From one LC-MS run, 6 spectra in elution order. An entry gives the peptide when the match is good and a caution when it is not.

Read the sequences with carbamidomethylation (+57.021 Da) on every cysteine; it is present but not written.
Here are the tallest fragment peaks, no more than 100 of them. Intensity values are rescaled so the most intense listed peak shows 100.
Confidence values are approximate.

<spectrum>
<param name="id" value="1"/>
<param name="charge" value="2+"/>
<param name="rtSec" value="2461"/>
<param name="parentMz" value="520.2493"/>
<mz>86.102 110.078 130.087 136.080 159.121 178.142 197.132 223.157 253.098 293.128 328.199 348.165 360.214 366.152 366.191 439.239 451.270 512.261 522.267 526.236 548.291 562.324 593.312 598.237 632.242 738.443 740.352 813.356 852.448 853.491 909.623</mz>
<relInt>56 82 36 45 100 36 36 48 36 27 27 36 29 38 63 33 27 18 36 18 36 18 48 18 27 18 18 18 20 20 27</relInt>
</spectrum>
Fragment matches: -
Suggested sequence: no peptide assigned
Precursor neutral mass: 1038.484 Da

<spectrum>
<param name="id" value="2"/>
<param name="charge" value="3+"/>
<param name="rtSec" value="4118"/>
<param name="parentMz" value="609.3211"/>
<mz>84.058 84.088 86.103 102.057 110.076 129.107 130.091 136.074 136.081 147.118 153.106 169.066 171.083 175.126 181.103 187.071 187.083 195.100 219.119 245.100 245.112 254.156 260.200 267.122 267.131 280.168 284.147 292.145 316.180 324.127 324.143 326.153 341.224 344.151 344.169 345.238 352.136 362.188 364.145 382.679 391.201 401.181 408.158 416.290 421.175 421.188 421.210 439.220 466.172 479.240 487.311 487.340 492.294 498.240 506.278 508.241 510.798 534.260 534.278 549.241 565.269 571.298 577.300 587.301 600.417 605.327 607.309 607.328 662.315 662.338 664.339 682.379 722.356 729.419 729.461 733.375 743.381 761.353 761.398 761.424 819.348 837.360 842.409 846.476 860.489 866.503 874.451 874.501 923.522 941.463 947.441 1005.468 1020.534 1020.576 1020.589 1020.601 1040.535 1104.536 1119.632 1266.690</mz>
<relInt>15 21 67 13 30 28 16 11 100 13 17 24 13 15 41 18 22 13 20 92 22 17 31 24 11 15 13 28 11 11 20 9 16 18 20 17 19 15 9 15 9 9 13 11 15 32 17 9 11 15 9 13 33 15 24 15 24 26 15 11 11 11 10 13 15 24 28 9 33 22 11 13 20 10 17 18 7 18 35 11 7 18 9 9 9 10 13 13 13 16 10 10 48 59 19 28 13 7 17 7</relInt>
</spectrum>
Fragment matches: 147.118 y1+, 260.200 y2+, 416.290 y4+, 487.311 y5+, 600.417 y6+, 729.461 y7+, 866.503 y8+, 923.522 y9+, 1020.589 y10+, 510.798 y10++, 1119.632 y11+, 1266.690 y12+, 682.379 y13++, 187.071 b2+, 549.241 b10++, 130.091 y1-NH3+, 169.066 b2-H2O+, 102.057 a1+, 136.074 Imm-Y
Suggested sequence: EGIYPM[+15.9949]VPGHEIAGVIK
How sure: 0.99
Precursor neutral mass: 1824.941 Da

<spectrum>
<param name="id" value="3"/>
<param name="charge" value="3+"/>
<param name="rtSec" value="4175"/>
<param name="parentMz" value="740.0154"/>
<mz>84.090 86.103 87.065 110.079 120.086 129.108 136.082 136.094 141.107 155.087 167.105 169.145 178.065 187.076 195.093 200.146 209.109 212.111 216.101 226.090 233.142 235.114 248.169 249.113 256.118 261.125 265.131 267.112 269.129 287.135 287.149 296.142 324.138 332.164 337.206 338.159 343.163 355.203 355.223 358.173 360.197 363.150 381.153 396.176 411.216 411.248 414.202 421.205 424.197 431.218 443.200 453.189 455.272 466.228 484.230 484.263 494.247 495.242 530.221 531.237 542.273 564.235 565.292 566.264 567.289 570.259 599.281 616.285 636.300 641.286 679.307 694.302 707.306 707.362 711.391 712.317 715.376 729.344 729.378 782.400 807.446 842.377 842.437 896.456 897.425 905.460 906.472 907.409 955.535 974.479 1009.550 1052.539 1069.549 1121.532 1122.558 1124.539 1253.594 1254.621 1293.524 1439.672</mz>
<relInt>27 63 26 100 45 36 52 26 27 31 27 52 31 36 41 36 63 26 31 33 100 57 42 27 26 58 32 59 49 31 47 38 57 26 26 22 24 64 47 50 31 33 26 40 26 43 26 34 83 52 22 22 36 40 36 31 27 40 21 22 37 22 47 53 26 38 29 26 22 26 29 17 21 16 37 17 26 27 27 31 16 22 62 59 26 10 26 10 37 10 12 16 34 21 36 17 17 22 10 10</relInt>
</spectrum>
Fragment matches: 355.203 y3+, 484.263 y4+, 711.391 y6+, 782.400 y7+, 896.456 y8+, 1009.550 y9+, 1124.539 y10+, 1253.594 y11+, 1439.672 y13+, 261.125 b2+, 424.197 b3+, 495.242 b4+, 566.264 b5+, 466.228 y4-H2O+, 360.197 b3-CH4SO+, 715.376 b7-CH4SO+
Suggested sequence: M[+15.9949]IYAANVGEEDLNALNEHAK
How sure: 0.99
Organism: Helicobacter pylori | Precursor neutral mass: 2217.024 Da

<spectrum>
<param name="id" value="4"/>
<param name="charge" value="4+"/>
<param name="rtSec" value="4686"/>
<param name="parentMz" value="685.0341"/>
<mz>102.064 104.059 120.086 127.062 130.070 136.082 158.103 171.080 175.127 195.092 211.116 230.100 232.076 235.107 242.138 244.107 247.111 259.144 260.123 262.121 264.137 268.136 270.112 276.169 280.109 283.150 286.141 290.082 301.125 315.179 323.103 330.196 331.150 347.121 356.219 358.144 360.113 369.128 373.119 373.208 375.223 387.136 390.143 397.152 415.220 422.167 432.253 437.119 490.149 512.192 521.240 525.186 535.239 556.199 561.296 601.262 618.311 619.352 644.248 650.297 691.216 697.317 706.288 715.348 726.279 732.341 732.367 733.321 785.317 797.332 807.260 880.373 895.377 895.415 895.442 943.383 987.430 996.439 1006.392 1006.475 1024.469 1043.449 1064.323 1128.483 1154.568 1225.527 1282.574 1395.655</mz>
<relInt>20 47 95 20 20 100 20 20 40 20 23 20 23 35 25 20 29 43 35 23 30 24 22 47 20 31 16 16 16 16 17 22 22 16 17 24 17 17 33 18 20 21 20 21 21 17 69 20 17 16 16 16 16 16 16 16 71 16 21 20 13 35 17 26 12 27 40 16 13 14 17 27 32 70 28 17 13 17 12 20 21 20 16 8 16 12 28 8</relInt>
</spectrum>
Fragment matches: 276.169 y2+, 375.223 y3+, 432.253 y4+, 561.296 y5+, 618.311 y6+, 732.367 y7+, 895.415 y8+, 1154.568 y10+, 1225.527 y11+, 1282.574 y12+, 1395.655 y13+, 232.076 b2+, 807.260 b7+, 259.144 y2-NH3+, 130.070 y2-NH3++, 415.220 y4-NH3+, 715.348 y7-NH3+, 1006.475 y9-NH3+, 490.149 b4-H2O+, 1064.323 b10-NH3+, 286.141 int EGV, 390.143 int M[+15.9949]QN, 437.119 int CEM[+15.9949]
Suggested sequence: ACEM[+15.9949]QNGGGCFNLGAMQYNGEGVTR
How sure: 0.98
Precursor neutral mass: 2736.107 Da

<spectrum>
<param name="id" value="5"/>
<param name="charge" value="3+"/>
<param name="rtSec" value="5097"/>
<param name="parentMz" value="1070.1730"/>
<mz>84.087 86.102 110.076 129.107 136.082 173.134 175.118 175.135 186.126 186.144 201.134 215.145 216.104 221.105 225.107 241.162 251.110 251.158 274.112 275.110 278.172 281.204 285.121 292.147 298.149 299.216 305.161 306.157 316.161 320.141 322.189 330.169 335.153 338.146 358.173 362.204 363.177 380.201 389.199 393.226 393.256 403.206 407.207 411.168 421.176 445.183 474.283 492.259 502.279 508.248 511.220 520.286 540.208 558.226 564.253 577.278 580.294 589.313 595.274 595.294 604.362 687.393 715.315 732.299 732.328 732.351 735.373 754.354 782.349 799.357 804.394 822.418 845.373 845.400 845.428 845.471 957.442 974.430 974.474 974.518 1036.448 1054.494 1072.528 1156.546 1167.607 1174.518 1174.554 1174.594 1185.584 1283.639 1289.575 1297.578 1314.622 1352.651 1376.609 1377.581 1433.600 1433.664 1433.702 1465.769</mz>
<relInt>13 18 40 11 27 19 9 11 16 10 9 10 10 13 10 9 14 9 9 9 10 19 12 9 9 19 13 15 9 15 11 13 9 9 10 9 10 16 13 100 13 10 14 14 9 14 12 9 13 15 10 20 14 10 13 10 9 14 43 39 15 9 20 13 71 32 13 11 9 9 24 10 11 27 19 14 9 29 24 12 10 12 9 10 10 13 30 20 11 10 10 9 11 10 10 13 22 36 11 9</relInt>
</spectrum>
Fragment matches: 175.118 y1+, 322.189 y2+, 393.226 y3+, 508.248 y4+, 595.274 y5+, 298.149 y5++, 732.351 y6+, 845.428 y7+, 974.474 y8+, 1174.594 y10+, 1289.575 y11+, 1376.609 y12+, 1433.664 y13+, 186.126 b2+, 299.216 b3+, 604.362 b6+, 1283.639 b12+, 305.161 y2-NH3+, 577.278 y5-H2O+, 715.315 y6-NH3+, 358.173 y6-NH3++, 957.442 y8-NH3+, 1156.546 y10-H2O+, 1036.448 y18-NH3++, 281.204 b3-H2O+, 687.393 b7-H2O+, 1352.651 b13-H2O+, 1465.769 b14-H2O+, 306.157 int PAH, 330.169 int SLE, 380.201 int EIH, 407.207 int PAHT, 411.168 int HSDA, 421.176 int SDAF, 520.286 int PAHTL
Suggested sequence: GKLPAHTLSQSYSLEYGSDSIEIHSDAFR
How sure: 0.99
Organism: Helicobacter pylori | Precursor neutral mass: 3207.497 Da

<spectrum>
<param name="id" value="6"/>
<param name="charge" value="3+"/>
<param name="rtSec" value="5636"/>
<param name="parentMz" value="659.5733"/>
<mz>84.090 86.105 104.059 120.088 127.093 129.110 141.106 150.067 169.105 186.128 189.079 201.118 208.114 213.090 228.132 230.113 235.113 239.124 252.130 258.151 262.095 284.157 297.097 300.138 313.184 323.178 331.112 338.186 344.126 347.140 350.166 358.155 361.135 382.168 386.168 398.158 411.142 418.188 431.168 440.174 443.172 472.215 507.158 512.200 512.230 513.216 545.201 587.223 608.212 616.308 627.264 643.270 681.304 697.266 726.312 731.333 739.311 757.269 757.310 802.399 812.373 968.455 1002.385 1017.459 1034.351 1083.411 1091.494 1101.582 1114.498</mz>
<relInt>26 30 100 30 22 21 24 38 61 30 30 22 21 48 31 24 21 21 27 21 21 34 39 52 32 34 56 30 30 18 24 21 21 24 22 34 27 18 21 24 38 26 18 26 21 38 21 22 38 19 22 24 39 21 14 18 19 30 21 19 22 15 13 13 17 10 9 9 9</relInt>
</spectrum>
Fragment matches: 297.097 y2+, 411.142 y4+, 472.215 b5+, 347.140 y4-CH4SO+, 252.130 b3-H2O+, 323.178 b4-H2O+
Suggested sequence: ATPAMPDM[+15.9949]GGMGGMGGMGGM[+15.9949]M
How sure: 0.10
Close rivals: ATPAMPDMGGM[+15.9949]GGMGGMGGM[+15.9949]M - 0.10; ATPAMPDMGGMGGM[+15.9949]GGMGGM[+15.9949]M - 0.10; ATPAMPDMGGMGGMGGM[+15.9949]GGM[+15.9949]M - 0.05
The peaks do not settle the modification site.
Precursor neutral mass: 1975.698 Da

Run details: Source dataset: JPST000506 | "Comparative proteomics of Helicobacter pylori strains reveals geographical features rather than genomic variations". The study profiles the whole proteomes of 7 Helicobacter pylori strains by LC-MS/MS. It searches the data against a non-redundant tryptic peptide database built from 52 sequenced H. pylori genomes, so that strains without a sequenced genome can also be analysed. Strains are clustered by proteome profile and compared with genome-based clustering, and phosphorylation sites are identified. The enzyme used for digestion was trypsin.